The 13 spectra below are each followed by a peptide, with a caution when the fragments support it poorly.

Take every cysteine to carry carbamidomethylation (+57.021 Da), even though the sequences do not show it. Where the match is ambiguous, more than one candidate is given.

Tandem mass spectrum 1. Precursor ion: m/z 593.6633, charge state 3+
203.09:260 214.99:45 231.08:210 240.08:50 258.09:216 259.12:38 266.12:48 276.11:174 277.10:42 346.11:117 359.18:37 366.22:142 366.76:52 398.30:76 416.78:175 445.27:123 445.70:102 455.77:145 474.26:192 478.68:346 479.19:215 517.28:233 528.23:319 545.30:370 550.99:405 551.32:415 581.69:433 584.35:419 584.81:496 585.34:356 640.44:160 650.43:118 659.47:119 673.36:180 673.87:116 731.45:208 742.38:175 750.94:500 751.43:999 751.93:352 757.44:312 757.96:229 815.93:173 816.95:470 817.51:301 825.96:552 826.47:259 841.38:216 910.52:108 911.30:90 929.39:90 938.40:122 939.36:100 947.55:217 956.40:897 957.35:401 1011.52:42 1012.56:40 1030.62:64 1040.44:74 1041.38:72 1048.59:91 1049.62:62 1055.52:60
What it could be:
* KHPVVAVTGSS[Dehydrated]GAGTTTVK, very low
* KHPVVAVTGS[Dehydrated]SGAGTTTVK, very low
* KHPVVAVTGSSGAGT[Dehydrated]TTVK, very low
* KHPVVAVTGSSGAGTT[Dehydrated]TVK, very low
Same sequence; the site is what is uncertain.
Assigned peaks (top candidate):
266.12: b2+
346.11: b3-NH3+
366.22: b7++
416.78: b8++
445.27: b9++ or b4-NH3+
474.26: y11++
478.68: b16+++
550.99: y18+++
650.43: y15-H2O++
659.47: y15++
731.45: b7+
757.44: y17++
816.95: b18++
825.96: y18++
947.55: y11+
1030.62: y12-H2O+
1048.59: y12+
1049.62: y12+ isotope

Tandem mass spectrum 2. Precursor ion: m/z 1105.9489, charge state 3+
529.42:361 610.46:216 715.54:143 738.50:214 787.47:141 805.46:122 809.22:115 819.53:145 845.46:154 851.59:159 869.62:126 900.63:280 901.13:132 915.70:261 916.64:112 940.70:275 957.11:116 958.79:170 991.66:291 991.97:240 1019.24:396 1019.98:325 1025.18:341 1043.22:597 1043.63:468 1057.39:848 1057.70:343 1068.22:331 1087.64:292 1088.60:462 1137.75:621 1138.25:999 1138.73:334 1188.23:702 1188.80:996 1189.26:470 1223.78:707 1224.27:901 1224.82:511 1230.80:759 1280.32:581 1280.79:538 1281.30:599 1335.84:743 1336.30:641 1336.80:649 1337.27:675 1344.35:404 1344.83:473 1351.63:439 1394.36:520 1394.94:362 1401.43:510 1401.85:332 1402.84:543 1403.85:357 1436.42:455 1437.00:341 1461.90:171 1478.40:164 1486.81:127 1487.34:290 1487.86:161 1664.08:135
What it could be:
* ATAVTALQLATPKPEVAHLGDSVESLADRILK selected as M+1, very high
Assigned peaks:
529.42: y4+
610.46: b7-H2O+
715.54: y6+
738.50: b8-H2O+
787.47: b16-H2O++
851.59: b9-H2O+
869.62: b9+
900.63: b18++
915.70: y8+
916.64: y8+ isotope
940.70: b10+
957.11: b19++
991.66: y28+++
1025.18: y19++
1043.22: b21++
1137.75: y21++
1188.23: y22++
1223.78: y23++
1230.80: y11+
1280.32: y24++
1336.30: b27++
1344.35: y25++
1402.84: y13+
1403.85: y13+ isotope
1436.42: y27++
1486.81: y28++

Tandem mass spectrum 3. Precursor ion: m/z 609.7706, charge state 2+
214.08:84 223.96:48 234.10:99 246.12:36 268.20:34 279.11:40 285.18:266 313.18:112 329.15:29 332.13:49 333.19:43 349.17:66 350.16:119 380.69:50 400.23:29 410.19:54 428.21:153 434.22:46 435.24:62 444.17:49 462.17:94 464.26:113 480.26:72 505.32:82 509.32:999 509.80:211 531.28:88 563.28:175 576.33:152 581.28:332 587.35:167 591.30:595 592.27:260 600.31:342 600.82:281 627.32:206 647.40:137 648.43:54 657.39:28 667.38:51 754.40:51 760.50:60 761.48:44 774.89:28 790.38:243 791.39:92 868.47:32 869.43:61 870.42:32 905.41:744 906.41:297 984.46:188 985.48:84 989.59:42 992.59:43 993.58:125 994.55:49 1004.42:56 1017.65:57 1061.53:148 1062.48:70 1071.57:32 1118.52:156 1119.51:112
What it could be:
* VGGVDYYDDSK selected as M+1, very high
Assigned peaks:
214.08: b3+
234.10: y2+
285.18: a4+
313.18: b4+
332.13: y3-NH3+
349.17: y3+
400.23: a5+
410.19: b5-H2O+
428.21: b5+
464.26: y4+
531.28: y9++
591.30: b6+
592.27: b6+ isotope
600.31: p-H2O++
627.32: y5+
754.40: b7+
790.38: y6+
791.39: y6+ isotope
869.43: b8+
870.42: b8+ isotope
905.41: y7+
906.41: y7+ isotope
984.46: b9+
985.48: b9+ isotope
1004.42: y8+
1061.53: y9+
1062.48: y9+ isotope
1071.57: b10+
1118.52: y10+
1119.51: y10+ isotope

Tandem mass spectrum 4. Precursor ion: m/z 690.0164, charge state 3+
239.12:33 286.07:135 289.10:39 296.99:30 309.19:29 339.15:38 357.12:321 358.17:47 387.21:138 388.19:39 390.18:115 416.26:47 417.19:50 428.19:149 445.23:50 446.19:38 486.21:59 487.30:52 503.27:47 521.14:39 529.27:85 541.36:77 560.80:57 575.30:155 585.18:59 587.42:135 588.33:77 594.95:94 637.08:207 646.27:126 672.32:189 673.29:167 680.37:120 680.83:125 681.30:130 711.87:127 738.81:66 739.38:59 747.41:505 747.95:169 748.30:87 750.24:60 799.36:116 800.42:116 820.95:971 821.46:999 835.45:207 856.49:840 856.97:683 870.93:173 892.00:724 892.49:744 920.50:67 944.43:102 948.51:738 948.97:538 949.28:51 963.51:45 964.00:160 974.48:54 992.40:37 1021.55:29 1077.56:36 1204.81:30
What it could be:
* [Carbamyl]-ELAAFAQFASDLDEITRK, low
Assigned peaks:
286.07: b2+
339.15: b3-H2O+
357.12: b3+
358.17: b3+ isotope
387.21: y3-NH3+
388.19: y3-NH3+ isotope
428.19: b4+
575.30: b5+
594.95: y16+++
646.27: b6+ or y5+
711.87: y12++ or b13++
747.41: y13++
820.95: y14++
856.49: y15++
892.00: y16++
948.51: y17++
974.48: b9-H2O+
992.40: b9+

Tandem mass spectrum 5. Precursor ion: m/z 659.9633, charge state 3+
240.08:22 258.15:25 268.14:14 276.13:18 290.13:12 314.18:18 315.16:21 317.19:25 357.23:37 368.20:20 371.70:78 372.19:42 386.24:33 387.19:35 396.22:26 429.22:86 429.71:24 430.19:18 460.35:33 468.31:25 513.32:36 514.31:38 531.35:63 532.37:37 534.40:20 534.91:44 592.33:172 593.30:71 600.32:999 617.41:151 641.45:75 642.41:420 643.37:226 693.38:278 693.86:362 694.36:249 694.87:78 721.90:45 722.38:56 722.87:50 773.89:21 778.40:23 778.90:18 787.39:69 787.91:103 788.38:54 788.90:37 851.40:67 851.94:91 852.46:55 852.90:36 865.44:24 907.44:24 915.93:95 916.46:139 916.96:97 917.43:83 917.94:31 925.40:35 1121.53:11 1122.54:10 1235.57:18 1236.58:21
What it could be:
* ARENRDN[Deamidated]QQSADGMQEK, low
* AREN[Deamidated]RDNQQSADGMQEK, very low
* ARENRDNQQSADGMQEK selected as M+1, very low
* ARENRDNQ[Deamidated]QSADGMQEK, very low
Assigned peaks (top candidate):
258.15: y2-H2O+
276.13: y2+
357.23: b3+
386.24: y3-H2O+
387.19: y3-NH3+
429.22: b7++
592.33: y5+
593.30: y5+ isotope
600.32: b10++
693.86: b12++
722.38: b13++
778.40: y7+
787.91: b14++
851.94: b15++
865.44: y8+
916.46: b16++
1121.53: y10+
1236.58: y11+

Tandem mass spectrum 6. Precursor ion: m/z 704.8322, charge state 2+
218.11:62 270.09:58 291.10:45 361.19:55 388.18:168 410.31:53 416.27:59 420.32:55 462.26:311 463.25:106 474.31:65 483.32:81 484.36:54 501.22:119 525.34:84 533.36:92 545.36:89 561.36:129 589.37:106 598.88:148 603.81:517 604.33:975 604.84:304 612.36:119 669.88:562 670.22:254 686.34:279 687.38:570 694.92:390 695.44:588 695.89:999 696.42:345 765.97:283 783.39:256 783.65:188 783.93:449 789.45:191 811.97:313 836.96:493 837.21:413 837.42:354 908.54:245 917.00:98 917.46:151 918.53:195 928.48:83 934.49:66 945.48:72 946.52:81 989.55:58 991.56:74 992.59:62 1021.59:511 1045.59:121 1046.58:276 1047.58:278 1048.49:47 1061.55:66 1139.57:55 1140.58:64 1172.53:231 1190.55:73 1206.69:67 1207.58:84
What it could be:
* SLCEQDLVDEAK selected as M+2, very high
Assigned peaks:
218.11: y2+
361.19: b3+
462.26: y4+
463.25: y4+ isotope
561.36: y5+
603.81: y10++
694.92: p-H2O++
789.45: y7+
917.46: y8+
928.48: b8-NH3+
945.48: b8+
1046.58: y9+
1172.53: b10-NH3+
1206.69: y10+

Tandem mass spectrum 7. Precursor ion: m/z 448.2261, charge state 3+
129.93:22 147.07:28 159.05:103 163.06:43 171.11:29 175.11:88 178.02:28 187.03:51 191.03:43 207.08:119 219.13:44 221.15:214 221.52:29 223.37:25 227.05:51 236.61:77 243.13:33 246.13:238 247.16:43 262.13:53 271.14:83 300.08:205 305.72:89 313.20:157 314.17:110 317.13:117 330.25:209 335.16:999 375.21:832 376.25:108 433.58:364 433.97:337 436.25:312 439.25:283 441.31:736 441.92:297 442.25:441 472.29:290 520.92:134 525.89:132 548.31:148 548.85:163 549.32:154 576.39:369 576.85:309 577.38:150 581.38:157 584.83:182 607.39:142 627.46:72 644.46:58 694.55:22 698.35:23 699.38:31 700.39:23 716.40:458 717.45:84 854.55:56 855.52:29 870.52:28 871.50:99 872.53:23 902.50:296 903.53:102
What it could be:
* RGVQWN[Ammonia-loss]FPEAR, moderate
Assigned peaks:
159.05: W immonium
175.11: y1+
221.15: b4++
246.13: y2+
313.20: b3+
375.21: y3+
376.25: y3+ isotope
436.25: b7++
441.31: b4+
472.29: y4+
549.32: b9++
584.83: b10++ or y10-H2O++
627.46: b5+
698.35: y6-H2O+
699.38: y6-NH3+
716.40: y6+
717.45: y6+ isotope
871.50: b7+
872.53: b7+ isotope
902.50: y7+
903.53: y7+ isotope

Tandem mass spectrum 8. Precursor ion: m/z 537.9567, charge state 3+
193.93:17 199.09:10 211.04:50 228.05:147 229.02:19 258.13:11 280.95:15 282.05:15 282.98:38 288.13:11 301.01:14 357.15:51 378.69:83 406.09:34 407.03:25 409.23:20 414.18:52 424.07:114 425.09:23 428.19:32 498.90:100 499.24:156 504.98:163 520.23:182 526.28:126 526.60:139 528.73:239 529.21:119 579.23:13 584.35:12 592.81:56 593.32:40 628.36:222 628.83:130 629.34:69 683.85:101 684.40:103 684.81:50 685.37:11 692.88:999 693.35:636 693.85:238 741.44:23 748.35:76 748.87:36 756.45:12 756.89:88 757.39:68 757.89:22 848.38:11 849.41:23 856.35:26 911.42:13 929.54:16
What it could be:
* VQEAQANN[Deamidated]SRRPIK, high
* VQEAQAN[Deamidated]NSRRPIK, very low
Same sequence; the site is what is uncertain.
Assigned peaks (top candidate):
211.04: b2-NH3+
228.05: b2+
378.69: y6++
428.19: b4+
504.98: y13+++
520.23: y9-NH3++ or y9-H2O++
528.73: y9++
592.81: y10++
628.36: y11++ or b11++
683.85: y12-H2O++
692.88: y12++
741.44: b7+
756.89: y13++
856.35: b8+

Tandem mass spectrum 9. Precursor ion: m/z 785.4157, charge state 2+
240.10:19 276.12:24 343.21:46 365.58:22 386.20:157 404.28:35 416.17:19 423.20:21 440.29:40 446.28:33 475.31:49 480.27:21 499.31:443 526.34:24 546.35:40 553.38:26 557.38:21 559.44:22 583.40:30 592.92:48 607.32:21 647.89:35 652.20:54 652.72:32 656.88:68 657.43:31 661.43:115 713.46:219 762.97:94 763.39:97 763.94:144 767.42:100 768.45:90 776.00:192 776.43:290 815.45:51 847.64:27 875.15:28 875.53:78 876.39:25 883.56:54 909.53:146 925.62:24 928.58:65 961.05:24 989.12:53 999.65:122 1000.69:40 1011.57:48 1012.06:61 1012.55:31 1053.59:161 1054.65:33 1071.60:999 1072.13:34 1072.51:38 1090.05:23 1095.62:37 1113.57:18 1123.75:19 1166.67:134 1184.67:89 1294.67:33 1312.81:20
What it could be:
* [Carbamyl]-TIQLPVDVDAAQTR, high
Assigned peaks:
240.10: b2-H2O+
276.12: y2+
386.20: b3+
404.28: y3+
475.31: y4+
499.31: b4+
546.35: y5+
592.92: y11++
656.88: y12++
661.43: y6+
713.46: y13++
776.43: p-H2O++
875.53: y8+
876.39: y8+ isotope
909.53: b8+
1053.59: y10-H2O+
1071.60: y10+
1095.62: b10+
1166.67: b11+
1184.67: y11+
1294.67: b12+
1312.81: y12+

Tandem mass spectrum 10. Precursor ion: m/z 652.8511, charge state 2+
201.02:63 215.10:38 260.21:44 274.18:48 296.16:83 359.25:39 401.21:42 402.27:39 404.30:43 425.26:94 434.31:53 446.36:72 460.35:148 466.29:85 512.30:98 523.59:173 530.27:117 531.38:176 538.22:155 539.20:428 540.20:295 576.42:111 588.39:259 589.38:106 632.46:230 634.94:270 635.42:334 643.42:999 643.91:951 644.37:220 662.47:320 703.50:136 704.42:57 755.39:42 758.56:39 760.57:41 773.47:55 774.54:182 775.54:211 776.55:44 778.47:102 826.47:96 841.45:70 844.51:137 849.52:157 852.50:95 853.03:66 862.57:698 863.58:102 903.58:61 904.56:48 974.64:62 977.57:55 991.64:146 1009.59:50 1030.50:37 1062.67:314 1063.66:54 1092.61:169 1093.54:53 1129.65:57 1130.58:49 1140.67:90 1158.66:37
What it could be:
* Q[Deamidated]IAESLDTSVIK, very high
Assigned peaks:
260.21: y2+
296.16: b3-H2O+
359.25: y3+
425.26: b4-H2O+
446.36: y4+
512.30: b5-H2O+
530.27: b5+
588.39: y11++
643.42: b6+
643.91: p-H2O++
662.47: y6+
775.54: y7+
776.55: y7+ isotope
841.45: b8-H2O+
844.51: y8-H2O+
862.57: y8+
863.58: y8+ isotope
974.64: y9-NH3+
991.64: y9+
1062.67: y10+
1063.66: y10+ isotope
1140.67: b11-H2O+

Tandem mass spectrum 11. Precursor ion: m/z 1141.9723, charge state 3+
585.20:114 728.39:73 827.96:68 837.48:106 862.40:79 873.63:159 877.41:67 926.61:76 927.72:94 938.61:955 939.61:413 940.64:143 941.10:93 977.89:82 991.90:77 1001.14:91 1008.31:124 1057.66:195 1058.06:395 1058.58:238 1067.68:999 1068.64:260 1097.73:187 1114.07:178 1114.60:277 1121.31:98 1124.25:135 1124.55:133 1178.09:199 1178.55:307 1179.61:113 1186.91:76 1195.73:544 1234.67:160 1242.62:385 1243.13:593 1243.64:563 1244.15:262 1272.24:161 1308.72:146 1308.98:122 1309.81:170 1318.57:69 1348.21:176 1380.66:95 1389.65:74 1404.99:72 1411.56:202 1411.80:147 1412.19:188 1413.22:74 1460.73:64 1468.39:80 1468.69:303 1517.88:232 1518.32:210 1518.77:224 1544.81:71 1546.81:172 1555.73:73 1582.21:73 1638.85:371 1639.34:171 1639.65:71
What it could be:
* N[Deamidated]LAEGVPRTFTITSAEILEALQEPLGAIVGAIK selected as M+1, moderate
* NLAEGVPRTFTITSAEILEALQEPLGAIVGAIK selected as M+2, very low
The 1 Da shift has two readings: isotope or deamidation.
Assigned peaks (top candidate):
585.20: b6+
728.39: y8+
938.61: y10+
1058.06: b20++
1067.68: y11+
1068.64: y11+ isotope
1114.60: b21++
1178.55: b22++
1195.73: y12+
1242.62: y24++
1243.64: b23++
1308.72: y13+
1348.21: b25++
1412.19: b27++
1468.69: b28++
1518.32: b29++
1546.81: b30++
1582.21: b31++
1638.85: b32++

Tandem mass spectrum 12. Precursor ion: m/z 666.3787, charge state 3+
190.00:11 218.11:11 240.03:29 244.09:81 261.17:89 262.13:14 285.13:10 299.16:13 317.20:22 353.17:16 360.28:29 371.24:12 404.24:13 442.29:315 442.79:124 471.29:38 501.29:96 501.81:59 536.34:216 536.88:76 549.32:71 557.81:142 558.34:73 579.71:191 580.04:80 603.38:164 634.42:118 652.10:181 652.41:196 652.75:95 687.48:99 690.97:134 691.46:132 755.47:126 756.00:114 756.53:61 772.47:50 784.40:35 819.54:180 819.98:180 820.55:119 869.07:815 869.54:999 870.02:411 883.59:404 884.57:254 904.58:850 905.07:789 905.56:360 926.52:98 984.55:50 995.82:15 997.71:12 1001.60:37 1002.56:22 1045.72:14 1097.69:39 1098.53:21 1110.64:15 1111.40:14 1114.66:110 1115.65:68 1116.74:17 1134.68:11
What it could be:
* KISNIRDMLPVLEQVAK[Carbamyl], moderate
* K[Carbamyl]ISNIRDMLPVLEQVAK, very low
Same sequence; the site is what is uncertain.
Assigned peaks (top candidate):
244.09: y2-NH3+
261.17: y2+
360.28: y3+
536.34: b9++
579.71: b15+++
603.38: b16+++
634.42: b11++ or y11-H2O++
690.97: b12++
755.47: b13++
819.54: b14++
869.07: b15++
904.58: b16++
926.52: y8+

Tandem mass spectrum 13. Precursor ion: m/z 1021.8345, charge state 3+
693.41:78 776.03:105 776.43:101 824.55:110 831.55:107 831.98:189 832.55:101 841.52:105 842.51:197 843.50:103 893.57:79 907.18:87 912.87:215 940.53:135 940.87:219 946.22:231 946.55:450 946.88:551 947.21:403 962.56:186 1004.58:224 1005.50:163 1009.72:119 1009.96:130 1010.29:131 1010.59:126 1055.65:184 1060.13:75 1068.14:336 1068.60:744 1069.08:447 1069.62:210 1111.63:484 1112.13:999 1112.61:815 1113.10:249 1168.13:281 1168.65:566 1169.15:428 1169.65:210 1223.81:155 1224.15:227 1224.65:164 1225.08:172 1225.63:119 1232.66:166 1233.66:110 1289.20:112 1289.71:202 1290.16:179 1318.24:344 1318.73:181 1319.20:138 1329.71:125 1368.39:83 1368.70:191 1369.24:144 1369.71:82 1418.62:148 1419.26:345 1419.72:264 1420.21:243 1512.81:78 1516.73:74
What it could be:
* LITTGNQLSPDMIQPDHFPDWGPN[Deamidated]IQK, very low
* LITTGNQLSPDMIQPDHFPDWGPNIQ[Deamidated]K, very low
* LITTGNQLSPDMIQ[Deamidated]PDHFPDWGPNIQK, very low
Same sequence; the site is what is uncertain.
Assigned peaks (top candidate):
776.43: y13++
841.52: b8+
946.88: y25+++
962.56: y16++
1055.65: y9+
1068.60: y18++
1112.13: y19++
1168.65: y20++
1223.81: b22-H2O++ or y21-H2O++
1232.66: y21++ or b22++
1289.71: y22++
1318.24: y23++
1368.70: y24++
1419.26: y25++
1512.81: b14+

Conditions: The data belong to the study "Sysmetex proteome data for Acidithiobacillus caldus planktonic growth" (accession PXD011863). In terms of species, the sample is from Acidithiobacillus caldus. Digestion protease: trypsin. The experiment used LTQ Orbitrap Elite as its mass spectrometer. Fragment m/z values are accurate only to about 0.5.